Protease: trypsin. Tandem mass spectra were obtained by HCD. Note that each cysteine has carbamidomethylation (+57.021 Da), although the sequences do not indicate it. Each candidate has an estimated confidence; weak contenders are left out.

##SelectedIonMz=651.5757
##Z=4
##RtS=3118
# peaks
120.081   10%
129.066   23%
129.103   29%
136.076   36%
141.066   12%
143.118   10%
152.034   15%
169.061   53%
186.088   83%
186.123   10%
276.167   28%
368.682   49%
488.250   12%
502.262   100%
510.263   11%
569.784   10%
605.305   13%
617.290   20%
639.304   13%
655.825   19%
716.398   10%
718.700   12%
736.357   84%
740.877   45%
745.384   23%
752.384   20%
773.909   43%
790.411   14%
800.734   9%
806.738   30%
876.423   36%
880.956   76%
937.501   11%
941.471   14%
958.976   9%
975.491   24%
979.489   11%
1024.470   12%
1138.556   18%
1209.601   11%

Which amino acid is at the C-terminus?
Residue: arginine (R).

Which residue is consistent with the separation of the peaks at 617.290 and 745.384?
Observed difference: 128.094. Matching residue: lysine (K). Residue mass: 128.095.

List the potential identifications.
GQYTSGKGSSAVGLTAYVMKDPETR
Estimated confidence: 99%

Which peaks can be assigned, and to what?
136.08 [immonium Y]; 169.06 [b2-NH3]; 186.09 [b2]; 186.12 [internal GK]; 276.17 [y2]; 488.25 [y8²⁺]; 502.26 [y4]; 569.78 [y9²⁺]; 605.31 [y10²⁺]; 617.29 [y5]; 655.83 [y11²⁺]; 718.70 [y21³⁺]; 740.88 [y13²⁺]; 745.38 [y6]; 752.38 [y22³⁺]; 790.41 [y14²⁺]; 806.74 [y23³⁺]; 876.42 [y7]; 941.47 [y18²⁺]; 975.49 [y8]; 1024.47 [b11]; 1138.56 [y9]; 1209.60 [y10]

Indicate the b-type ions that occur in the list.
b2 and b11.